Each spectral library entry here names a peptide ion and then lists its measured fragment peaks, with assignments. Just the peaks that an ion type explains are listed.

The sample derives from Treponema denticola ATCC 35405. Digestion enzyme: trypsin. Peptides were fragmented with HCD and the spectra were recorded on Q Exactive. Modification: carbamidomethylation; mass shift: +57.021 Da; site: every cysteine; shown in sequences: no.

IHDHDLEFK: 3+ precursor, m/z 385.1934
120.081 87 Imm-F
129.102 100 y(1)-H2O
130.086 60 y(1)-NH3
147.113 72 y(1)
223.156 7 a(2)
251.151 18 b(2)
276.171 8 y(2)-H2O
294.181 52 y(2)
309.636 17 b(5)++
348.166 6 b(3)-H2O
366.177 12 b(3)
368.120 23 int(DHD)
390.154 5 int(HDH)
405.213 10 y(3)-H2O
481.203 7 int(DHDL)
495.220 9 int(HDLE)
505.180 27 int(HDHD)
536.310 6 y(4)
651.336 5 y(5)
P(correct): 99%

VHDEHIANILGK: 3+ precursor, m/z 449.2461
129.102 100 y(1)-H2O
130.087 47 y(1)-NH3
147.113 52 y(1)
186.123 16 y(2)-H2O
187.108 8 y(2)-NH3
204.135 56 y(2)
209.140 10 a(2)
237.135 26 b(2)
299.172 31 int(IAN)
309.636 14 b(5)++
317.218 31 y(3)
352.160 23 b(3)
364.123 8 int(HDE-H2O)
366.177 8 b(6)++
382.135 29 int(HDE)
401.694 12 b(7)++
458.717 14 b(8)++
481.205 13 b(4)
515.258 9 b(9)++
519.195 26 int(HDEH)
590.267 15 a(5)
615.382 18 y(6)
618.263 27 b(5)
731.346 7 b(6)
P(correct): 99%

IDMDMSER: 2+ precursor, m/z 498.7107
158.093 20 y(1)-NH3
175.119 90 y(1)
189.088 6 int(SE-CO)
201.124 42 a(2)
217.082 13 int(SE)
219.080 18 int(MS)
229.118 33 b(2)
247.075 24 int(DM)
287.135 8 y(2)-NH3
304.162 7 y(2)
362.102 22 int(DMD)
374.167 17 y(3)-NH3
391.195 16 y(3)
505.206 8 y(4)-NH3
522.235 100 y(4)
637.262 42 y(5)
768.301 68 y(6)
865.315 7 y(7)-H2O
883.328 72 y(7)
P(correct): 99%